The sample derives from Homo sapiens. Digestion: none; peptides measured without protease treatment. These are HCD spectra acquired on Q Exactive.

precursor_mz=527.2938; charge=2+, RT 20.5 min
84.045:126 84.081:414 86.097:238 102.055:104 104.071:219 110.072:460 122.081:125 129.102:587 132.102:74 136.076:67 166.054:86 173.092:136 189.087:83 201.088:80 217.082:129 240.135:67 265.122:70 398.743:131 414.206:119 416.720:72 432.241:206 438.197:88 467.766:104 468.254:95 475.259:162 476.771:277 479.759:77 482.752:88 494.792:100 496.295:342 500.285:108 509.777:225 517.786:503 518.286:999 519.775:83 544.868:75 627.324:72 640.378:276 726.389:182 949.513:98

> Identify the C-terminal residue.
Threonine, T.

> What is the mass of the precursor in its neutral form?
Using (m/z − 1.00728) × 2, the mass is 1052.573 Da.

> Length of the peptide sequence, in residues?
9 residues in total.

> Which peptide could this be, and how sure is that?
1. QERPPVRAT [99%]

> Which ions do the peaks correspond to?
| m/z | ion |
|---|---|
| 640.378 | y6+ |
| 398.743 | y7++ |
| 414.206 | b3+ |
| 432.241 | b7++ |
| 467.766 | b8++ |
| 102.055 | y1-H2O+ |
| 173.092 | y2-H2O+ |
| 518.286 | p-H2O++ |
| 84.045 | E-H2O immonium |

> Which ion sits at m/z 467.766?
The peak at m/z 467.766 is the ion b8++, which here means the first 8 residues (QERPPVRA), charge 2+.